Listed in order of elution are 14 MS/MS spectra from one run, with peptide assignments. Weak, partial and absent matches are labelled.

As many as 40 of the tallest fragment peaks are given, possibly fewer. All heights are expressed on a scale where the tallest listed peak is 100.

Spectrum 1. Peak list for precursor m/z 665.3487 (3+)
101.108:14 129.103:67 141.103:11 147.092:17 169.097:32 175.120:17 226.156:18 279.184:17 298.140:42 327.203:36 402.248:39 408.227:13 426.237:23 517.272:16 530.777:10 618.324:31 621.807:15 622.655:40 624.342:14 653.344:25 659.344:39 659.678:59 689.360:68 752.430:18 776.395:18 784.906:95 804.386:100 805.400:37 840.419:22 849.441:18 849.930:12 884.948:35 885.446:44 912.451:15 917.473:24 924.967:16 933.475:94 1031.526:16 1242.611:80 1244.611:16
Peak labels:
mz,ion
101.11,a1
141.10,PA-CO internal
169.10,PA internal
175.12,y1
226.16,b2
279.18,b3-H2O
298.14,PAE internal
327.20,PTK internal
402.25,y3
408.23,b4-H2O
426.24,b4
517.27,y4
530.78,b10-NH3++
618.32,y5
621.81,y11++
622.66,y17+++
624.34,b6
653.34,b12++
659.34,parent-H2O+++
659.68,parent-NH3+++
689.36,y6
752.43,b7
776.40,y14-NH3++
784.91,y14++
804.39,y7
840.42,y15-H2O++
849.44,y15++
884.95,y16++
885.45,y16++ isotope
917.47,y8
924.97,y17-NH3++
933.48,y17++
1031.53,y9
1242.61,y11
Putative IDs:
1. KPAEPTKPNNLDATDINR, probability 0.99
PTMs: none
Precursor mass error: +0.7 ppm
Explained intensity: 88%
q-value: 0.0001
Order not fixed by the main ion series: P5-T6, P8-N9, I16-N17

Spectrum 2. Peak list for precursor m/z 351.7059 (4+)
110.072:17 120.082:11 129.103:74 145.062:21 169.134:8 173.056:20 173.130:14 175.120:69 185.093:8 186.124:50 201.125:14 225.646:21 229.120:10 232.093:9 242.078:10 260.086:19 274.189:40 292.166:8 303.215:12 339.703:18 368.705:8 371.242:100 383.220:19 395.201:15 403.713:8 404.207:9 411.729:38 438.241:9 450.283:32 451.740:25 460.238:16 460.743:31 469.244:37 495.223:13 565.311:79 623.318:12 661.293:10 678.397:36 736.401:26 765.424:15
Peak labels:
mz,ion
110.07,imm(H)
175.12,y1
186.12,y3++
274.19,y2
368.71,b6++
371.24,y3
451.74,b8-H2O++
460.74,b8++
495.22,EDIH internal
736.40,b6
Putative IDs:
1. IKEDIHPSLPVR, probability 0.90
PTMs: none
Precursor mass error: +0.9 ppm
Explained intensity: 38%
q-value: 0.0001
Order not fixed by the main ion series: I1-H6, P7-S8

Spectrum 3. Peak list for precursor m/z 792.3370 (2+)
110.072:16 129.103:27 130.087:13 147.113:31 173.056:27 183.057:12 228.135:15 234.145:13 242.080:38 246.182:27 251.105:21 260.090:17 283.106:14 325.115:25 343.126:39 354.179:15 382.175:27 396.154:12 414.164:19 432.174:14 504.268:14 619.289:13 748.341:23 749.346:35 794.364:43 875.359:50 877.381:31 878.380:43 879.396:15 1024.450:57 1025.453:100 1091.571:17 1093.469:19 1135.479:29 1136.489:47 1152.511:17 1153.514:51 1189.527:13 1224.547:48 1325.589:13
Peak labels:
mz,ion
129.10,y1-H2O
130.09,y1-NH3
147.11,y1
173.06,b2
242.08,b3-H2O
246.18,y2
260.09,b3
343.13,b4-H2O
414.16,b5-H2O
432.17,b5
504.27,y4
748.34,y6
877.38,y7
1024.45,y8
1135.48,y9-NH3
1152.51,y9
Putative IDs:
1. DGSTAQFEEDEEVK, probability 0.99
PTMs: none
Precursor mass error: -2.5 ppm
Explained intensity: 39%
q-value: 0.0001
Order not fixed by the main ion series: D1-G2, T4-A5, E9-D10

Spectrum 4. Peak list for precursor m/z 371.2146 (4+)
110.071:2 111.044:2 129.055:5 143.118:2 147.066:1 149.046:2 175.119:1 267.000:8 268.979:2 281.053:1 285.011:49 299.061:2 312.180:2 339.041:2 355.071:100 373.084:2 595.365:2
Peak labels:
mz,ion
110.07,imm(H)
143.12,a2
175.12,y1
312.18,y2
595.37,y5
Putative IDs:
1. GLHELHSIGLIHR, probability 0.90
PTMs: none
Precursor mass error: +2.0 ppm
Explained intensity: 5%
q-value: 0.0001
Order not fixed by the main ion series: G1-I8, G9-I11

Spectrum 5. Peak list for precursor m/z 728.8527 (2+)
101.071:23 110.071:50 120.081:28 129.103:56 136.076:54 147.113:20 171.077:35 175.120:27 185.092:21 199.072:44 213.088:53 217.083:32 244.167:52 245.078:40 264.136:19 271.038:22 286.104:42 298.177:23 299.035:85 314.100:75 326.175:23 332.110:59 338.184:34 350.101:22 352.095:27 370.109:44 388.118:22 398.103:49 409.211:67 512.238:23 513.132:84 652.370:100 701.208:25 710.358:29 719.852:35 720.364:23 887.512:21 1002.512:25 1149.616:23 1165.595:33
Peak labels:
mz,ion
129.10,y1-H2O
147.11,y1
171.08,b2-CH4SO
244.17,y2
286.10,b3-CH4SO
350.10,b3
652.37,y6
719.85,parent-H2O++
Putative IDs:
1. M[Oxidation]SDLDNLPPVDPK, probability 0.90
PTMs: oxidation on M1
Precursor mass error: -0.5 ppm
Explained intensity: 23%
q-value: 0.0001
Order not fixed by the main ion series: M1-D3, L4-L7, P8-D11

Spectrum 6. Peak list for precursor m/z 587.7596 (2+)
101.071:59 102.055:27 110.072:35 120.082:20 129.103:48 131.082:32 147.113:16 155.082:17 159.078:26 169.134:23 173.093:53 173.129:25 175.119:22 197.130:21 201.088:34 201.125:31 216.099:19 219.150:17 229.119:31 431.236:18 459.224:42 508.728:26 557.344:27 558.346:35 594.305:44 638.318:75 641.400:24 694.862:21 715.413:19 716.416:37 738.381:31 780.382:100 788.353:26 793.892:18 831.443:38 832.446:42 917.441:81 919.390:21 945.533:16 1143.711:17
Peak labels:
mz,ion
102.06,imm(E)
120.08,imm(F)
129.10,y1-H2O
131.08,a2
147.11,y1
159.08,b2
508.73,y8++
788.35,y6
919.39,y7
Putative IDs:
1. TGPMDFSYEK, probability 0.90
PTMs: none
Precursor mass error: +2.9 ppm
Explained intensity: 18%
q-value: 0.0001
Order not fixed by the main ion series: T1-G2, D5-E9

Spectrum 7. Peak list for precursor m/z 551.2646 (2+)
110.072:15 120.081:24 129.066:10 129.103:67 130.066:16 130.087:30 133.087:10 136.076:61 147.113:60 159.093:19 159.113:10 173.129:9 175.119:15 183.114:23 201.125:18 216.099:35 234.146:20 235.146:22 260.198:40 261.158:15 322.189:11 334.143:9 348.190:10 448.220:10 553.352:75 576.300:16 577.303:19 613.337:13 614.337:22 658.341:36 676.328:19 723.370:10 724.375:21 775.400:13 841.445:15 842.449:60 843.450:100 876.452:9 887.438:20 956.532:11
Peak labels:
mz,ion
120.08,imm(F)
129.10,y1-H2O
130.09,y1-NH3
136.08,imm(Y)
147.11,y1
216.10,b2
234.15,y2
348.19,y3
576.30,y5
723.37,y6
Putative IDs:
1. TNYFDLNSK, probability 0.99
PTMs: none
Precursor mass error: +0.7 ppm
Explained intensity: 33%
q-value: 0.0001
Order not fixed by the main ion series: T1-N2, D5-L6

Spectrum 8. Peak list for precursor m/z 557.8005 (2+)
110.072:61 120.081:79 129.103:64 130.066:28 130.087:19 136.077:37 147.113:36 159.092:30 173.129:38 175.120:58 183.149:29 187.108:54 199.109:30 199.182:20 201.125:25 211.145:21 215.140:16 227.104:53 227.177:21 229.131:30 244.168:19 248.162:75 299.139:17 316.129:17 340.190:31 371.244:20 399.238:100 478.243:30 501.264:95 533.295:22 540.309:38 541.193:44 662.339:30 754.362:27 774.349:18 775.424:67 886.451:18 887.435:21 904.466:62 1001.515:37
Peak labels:
mz,ion
129.10,y1-H2O
130.09,y1-NH3
147.11,y1
183.15,a2
211.15,b2
248.16,y2
340.19,b3
501.26,y9++
533.30,y5
662.34,y6
775.42,y7
886.45,y8-H2O
887.44,y8-NH3
904.47,y8
1001.52,y9
Putative IDs:
1. LPELEGLDTK, probability 0.99
PTMs: none
Precursor mass error: -4.8 ppm
Explained intensity: 41%
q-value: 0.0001
Order not fixed by the main ion series: G6-D8

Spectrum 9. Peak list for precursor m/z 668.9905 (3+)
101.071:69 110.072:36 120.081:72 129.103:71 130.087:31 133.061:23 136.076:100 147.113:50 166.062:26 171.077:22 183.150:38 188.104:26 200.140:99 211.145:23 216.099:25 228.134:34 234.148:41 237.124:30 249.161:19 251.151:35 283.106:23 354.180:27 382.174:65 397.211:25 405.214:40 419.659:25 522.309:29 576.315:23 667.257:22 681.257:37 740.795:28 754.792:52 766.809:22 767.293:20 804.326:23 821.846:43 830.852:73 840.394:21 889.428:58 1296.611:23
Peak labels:
mz,ion
110.07,imm(H)
120.08,imm(F)
200.14,a2
228.13,b2
576.32,y5
889.43,y16++
1296.61,y11
Putative IDs:
1. NIVGSTHDEFSELSNSIR, probability 0.60

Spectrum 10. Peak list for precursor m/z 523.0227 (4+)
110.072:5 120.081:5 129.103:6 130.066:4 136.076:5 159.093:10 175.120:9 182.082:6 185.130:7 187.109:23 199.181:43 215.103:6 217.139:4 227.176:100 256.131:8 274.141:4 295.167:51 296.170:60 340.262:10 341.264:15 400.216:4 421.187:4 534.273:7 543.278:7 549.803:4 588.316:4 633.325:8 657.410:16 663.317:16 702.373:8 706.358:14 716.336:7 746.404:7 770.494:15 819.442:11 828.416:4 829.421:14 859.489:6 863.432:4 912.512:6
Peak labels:
mz,ion
110.07,imm(H)
159.09,imm(W)
175.12,y1
400.22,b7++
421.19,y3
534.27,y4
549.80,b9++
663.32,y5
702.37,b6
863.43,y7
912.51,b8
Putative IDs:
1. LSHHQVPIWQSIEIMDR, probability 0.90
PTMs: none
Precursor mass error: +2.0 ppm
Explained intensity: 14%
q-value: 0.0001
Order not fixed by the main ion series: L1-V6, S11-I12, M15-D16

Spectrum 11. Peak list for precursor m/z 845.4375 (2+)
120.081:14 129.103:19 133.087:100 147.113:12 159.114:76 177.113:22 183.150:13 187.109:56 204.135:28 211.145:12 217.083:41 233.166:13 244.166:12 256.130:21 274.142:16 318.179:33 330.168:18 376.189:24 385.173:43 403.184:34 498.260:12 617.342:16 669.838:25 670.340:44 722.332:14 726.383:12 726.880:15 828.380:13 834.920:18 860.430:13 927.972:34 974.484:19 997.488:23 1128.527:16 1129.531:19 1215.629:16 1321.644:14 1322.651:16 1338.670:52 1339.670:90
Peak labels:
mz,ion
120.08,imm(F)
129.10,y1-H2O
147.11,y1
233.17,a2
244.17,y2
376.19,b3
974.48,y9
1215.63,y12
Putative IDs:
1. LFDVGAISEENSLAPK, probability 0.90
PTMs: none
Precursor mass error: -1.0 ppm
Explained intensity: 12%
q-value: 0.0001
Order not fixed by the main ion series: L1-D3, G5-I7, S8-A14

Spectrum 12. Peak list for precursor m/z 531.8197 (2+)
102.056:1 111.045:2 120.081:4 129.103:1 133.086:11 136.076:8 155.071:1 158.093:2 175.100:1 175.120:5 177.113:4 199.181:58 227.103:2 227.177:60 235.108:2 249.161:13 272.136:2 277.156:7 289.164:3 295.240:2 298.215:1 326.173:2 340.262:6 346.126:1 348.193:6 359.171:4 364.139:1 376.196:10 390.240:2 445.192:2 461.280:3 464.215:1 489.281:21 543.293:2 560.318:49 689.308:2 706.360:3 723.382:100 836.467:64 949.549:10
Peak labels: none
Putative IDs: no confident match

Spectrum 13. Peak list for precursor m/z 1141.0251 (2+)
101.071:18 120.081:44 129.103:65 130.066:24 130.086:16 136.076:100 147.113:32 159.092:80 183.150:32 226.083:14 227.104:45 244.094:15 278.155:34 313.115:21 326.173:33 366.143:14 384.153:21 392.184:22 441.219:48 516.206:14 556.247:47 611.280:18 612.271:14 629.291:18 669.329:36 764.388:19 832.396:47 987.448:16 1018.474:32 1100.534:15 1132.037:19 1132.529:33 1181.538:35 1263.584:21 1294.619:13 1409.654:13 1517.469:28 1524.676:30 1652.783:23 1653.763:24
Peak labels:
mz,ion
129.10,y1-H2O
130.09,y1-NH3
136.08,imm(Y)
147.11,y1
159.09,imm(W)
226.08,b2-H2O
244.09,b2
278.16,y2
313.12,b3-H2O
384.15,b4-H2O
392.18,DIY internal
441.22,y3
516.21,b5
556.25,y4
611.28,b6-H2O
612.27,b6-NH3
629.29,b6
669.33,y5
832.40,y6
987.45,b9
1018.47,y7
1100.53,b10
1132.04,parent-H2O++
1132.53,parent-NH3++
1181.54,y8
1263.58,b11
1294.62,y9
1409.65,y10
1524.68,y11
1652.78,y12
Putative IDs:
1. ENSANLKDDIYWYLDYMK, probability 0.99
PTMs: none
Precursor mass error: -2.3 ppm
Explained intensity: 77%
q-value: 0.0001
Order not fixed by the main ion series: E1-N2, S3-N5

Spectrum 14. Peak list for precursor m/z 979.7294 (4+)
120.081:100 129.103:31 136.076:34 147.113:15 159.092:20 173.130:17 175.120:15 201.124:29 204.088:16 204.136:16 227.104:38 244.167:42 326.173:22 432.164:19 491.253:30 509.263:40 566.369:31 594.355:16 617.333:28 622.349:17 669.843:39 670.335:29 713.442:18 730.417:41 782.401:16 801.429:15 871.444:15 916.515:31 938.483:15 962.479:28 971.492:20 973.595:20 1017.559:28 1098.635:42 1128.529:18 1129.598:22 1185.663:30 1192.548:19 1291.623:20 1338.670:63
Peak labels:
mz,ion
120.08,imm(F)
136.08,imm(Y)
175.12,y1
617.33,y5
730.42,y6
782.40,b8-H2O
916.52,y8
1017.56,y9
Putative IDs:
1. TGNVDLVTVAM[Oxidation]NMYTQGVSPNLDFSDLTSVLDVVER, probability 0.35
2. TGNVDLVTVAMNM[Oxidation]YTQGVSPNLDFSDLTSVLDVVER, probability 0.25
Too few site-determining ions to place the modification firmly.

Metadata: Material from Saccharomyces cerevisiae was analysed. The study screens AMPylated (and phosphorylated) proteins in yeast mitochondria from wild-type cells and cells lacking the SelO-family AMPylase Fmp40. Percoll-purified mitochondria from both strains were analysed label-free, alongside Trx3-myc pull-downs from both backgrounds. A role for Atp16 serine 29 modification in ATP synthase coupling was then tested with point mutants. Percoll-gradient purified mitochondria from YPGlyA-grown cells, guanidine lysis, acetone precipitation, tryptic digestion; Evosep One with Orbitrap Exploris 480, DDA positive mode; searches include phosphoadenosine (HKSTY) and phosphorylation variable modifications. Proteins were digested with trypsin.